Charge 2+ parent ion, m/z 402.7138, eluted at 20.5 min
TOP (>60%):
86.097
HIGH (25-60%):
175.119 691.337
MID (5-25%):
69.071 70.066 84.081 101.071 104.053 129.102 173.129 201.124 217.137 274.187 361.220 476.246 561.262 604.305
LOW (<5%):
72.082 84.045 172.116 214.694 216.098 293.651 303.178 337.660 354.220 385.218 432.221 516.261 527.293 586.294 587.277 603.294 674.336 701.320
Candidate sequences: {"ISQDSVR": "99%"}
Mods: none | Formula: C32H57N11O13 | Explained intensity: 76% | Backbone bonds with an ion: 6 of 6 | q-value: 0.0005 | Taxon: Mus musculus | Precursor neutral mass: 803.413 Da
Fragment assignments: immonium L/I (86.097); y6 (691.337); y1 (175.119); a2 (173.129); y5 (604.305); y3 (361.220); b2 (201.124); y4 (476.246); immonium Q (101.071); y2 (274.187); immonium V (72.082); immonium Q-NH3 (84.045); y5-H2O 2+ (293.651); y5-NH3 (587.277); int SQ (216.098); y5-H2O (586.294); y6-NH3 2+ (337.660)

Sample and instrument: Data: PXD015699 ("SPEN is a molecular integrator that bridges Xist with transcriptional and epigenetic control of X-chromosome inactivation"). Sample from Mus musculus. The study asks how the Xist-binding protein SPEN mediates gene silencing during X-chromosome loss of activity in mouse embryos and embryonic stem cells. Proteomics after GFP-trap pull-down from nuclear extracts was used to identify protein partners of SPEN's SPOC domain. The proteins were cleaved with trypsin. Instrument: Q Exactive HF-X; fragmentation: HCD.